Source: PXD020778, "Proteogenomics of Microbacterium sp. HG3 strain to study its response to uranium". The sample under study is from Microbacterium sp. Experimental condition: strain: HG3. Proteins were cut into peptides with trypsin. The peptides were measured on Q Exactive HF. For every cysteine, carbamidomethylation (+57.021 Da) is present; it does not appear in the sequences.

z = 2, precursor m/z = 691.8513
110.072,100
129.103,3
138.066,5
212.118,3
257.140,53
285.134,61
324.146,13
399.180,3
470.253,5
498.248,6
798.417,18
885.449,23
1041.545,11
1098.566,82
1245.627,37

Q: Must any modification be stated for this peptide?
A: Modifications to report: none.

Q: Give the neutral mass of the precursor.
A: It comes to 1381.688 Da, via (m/z − 1.00728) × 2.

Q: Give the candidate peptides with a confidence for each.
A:
- HFGGVSPINGQNR: near certain

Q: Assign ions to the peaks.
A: y7 at 798.417 | y8 at 885.449 | y10 at 1041.545 | y11 at 1098.566 | y12 at 1245.627 | b2 at 285.134 | b4 at 399.180 | b5 at 498.248 | b3-H2O at 324.146 | a2 at 257.140 | a5 at 470.253 | imm. H at 110.072

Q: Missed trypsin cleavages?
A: Zero.

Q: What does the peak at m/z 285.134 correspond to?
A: m/z 285.134 is assigned as b2, that is, the first 2 residues (HF), charge 1+.

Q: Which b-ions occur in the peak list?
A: b2, b4 and b5.